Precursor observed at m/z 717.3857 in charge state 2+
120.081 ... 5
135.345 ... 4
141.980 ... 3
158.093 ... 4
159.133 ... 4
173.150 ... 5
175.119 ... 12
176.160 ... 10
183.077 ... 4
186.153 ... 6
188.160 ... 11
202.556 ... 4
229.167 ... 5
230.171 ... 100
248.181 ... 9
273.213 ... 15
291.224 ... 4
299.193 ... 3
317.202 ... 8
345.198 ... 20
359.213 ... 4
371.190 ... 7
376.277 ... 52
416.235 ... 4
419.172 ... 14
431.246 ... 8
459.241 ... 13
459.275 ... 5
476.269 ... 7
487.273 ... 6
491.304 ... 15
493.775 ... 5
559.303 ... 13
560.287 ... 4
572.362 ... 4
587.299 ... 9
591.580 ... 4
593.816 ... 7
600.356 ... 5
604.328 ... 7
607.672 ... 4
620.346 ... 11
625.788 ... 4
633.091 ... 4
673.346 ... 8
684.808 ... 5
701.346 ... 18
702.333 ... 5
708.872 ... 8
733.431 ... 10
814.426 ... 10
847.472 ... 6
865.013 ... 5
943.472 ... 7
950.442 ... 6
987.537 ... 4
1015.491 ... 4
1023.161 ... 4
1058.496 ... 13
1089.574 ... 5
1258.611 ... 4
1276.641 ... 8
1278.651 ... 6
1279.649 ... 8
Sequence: (+229.16)-DNQNLEDK(+229.16)
Confidence in the match: near certain, 99%
PTMs: a TMT 6/10/11-plex tag on the N-terminus and a TMT 6/10/11-plex tag on K8 | Molecular formula: C54[13C]8H102N14[15N]2O22 | Monoisotopic mass: 1432.7564 Da | Error: +0.3 ppm | Share of listed intensity explained: 56% | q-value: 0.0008 | Organism: Mus musculus | Precursor neutral mass: 1432.757 Da | Order taken from the database: none
Fragment ions:
120.081 ... 5 "?"
135.345 ... 4 "?"
141.980 ... 3 "?"
158.093 ... 4 "?"
159.133 ... 4 "?"
173.150 ... 5 "?"
175.119 ... 12 "?"
176.160 ... 10 "?"
183.077 ... 4 "?"
186.153 ... 6 "?"
188.160 ... 11 "?"
202.556 ... 4 "?"
229.167 ... 5 "?"
230.171 ... 100 "cleaved tag"
248.181 ... 9 "?"
273.213 ... 15 "?"
291.224 ... 4 "?"
299.193 ... 3 "?"
317.202 ... 8 "a1"
345.198 ... 20 "b1"
359.213 ... 4 "?"
371.190 ... 7 "?"
376.277 ... 52 "y1"
416.235 ... 4 "?"
419.172 ... 14 "?"
431.246 ... 8 "a2"
459.241 ... 13 "b2"
459.275 ... 5 "?"
476.269 ... 7 "?"
487.273 ... 6 "?"
491.304 ... 15 "y2"
493.775 ... 5 "?"
559.303 ... 13 "a3"
560.287 ... 4 "?"
572.362 ... 4 "?"
587.299 ... 9 "b3"
591.580 ... 4 "?"
593.816 ... 7 "?"
600.356 ... 5 "?"
604.328 ... 7 "?"
607.672 ... 4 "?"
620.346 ... 11 "y3"
625.788 ... 4 "?"
633.091 ... 4 "?"
673.346 ... 8 "a4"
684.808 ... 5 "?"
701.346 ... 18 "b4"
702.333 ... 5 "?"
708.872 ... 8 "parent-NH3++"
733.431 ... 10 "y4"
814.426 ... 10 "b5"
847.472 ... 6 "y5"
865.013 ... 5 "?"
943.472 ... 7 "b6"
950.442 ... 6 "?"
987.537 ... 4 "?"
1015.491 ... 4 "?"
1023.161 ... 4 "?"
1058.496 ... 13 "b7"
1089.574 ... 5 "y7"
1258.611 ... 4 "?"
1276.641 ... 8 "?"
1278.651 ... 6 "?"
1279.649 ... 8 "?"

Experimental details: Organism: Mus musculus. Recorded for this sample: material: cultured cortical neurons; time: 14-15 days in vitro; medium: Basal Medium Eagle with B-27, FBS, glucose, L-glutamine; extract: phosphopeptide enrichment; mixed conditions: control vector (channels 126-128C) and Slk knockdown shRNA (channels 129N-131). Digestion protease: trypsin. Instrument and fragmentation method: Q Exactive, HCD.